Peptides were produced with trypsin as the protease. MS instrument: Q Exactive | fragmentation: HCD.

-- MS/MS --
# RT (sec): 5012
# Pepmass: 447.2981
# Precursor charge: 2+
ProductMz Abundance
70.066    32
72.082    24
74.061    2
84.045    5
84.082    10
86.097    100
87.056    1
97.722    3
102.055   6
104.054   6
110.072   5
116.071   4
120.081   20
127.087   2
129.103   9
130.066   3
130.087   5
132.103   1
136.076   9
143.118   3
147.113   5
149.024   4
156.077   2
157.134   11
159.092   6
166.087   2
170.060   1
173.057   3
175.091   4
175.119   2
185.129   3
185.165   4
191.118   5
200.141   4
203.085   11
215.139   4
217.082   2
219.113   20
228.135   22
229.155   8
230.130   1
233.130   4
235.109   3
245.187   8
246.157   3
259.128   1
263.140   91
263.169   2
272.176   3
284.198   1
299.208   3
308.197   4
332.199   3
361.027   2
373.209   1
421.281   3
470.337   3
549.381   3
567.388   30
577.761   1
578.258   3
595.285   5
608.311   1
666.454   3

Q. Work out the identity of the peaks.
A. 147.113 = y1 +K, 470.337 = y4 +PII, 567.388 = y5 +P, 284.198 = y5++, 666.454 = y6 +V, 228.135 = b3 +GGL, 129.103 = y1-H2O, 130.087 = y1-NH3, 87.056 = a2, 200.141 = a3, 308.197 = internal PPI, 421.281 = internal PPII, 70.066 = imm. P, 72.082 = imm. V, 84.082 = imm. K-NH3, 86.097 = imm. L/I

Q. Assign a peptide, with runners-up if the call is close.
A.
1. GGLVPPIIK [probable]

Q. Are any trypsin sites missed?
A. There are none.

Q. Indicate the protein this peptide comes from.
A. Sulfatase N-terminal domain-containing protein (NEMVEDRAFT_v1g174400, A7SUA5), residues 459 to 467.

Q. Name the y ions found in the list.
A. y1, y4, y5 and y6.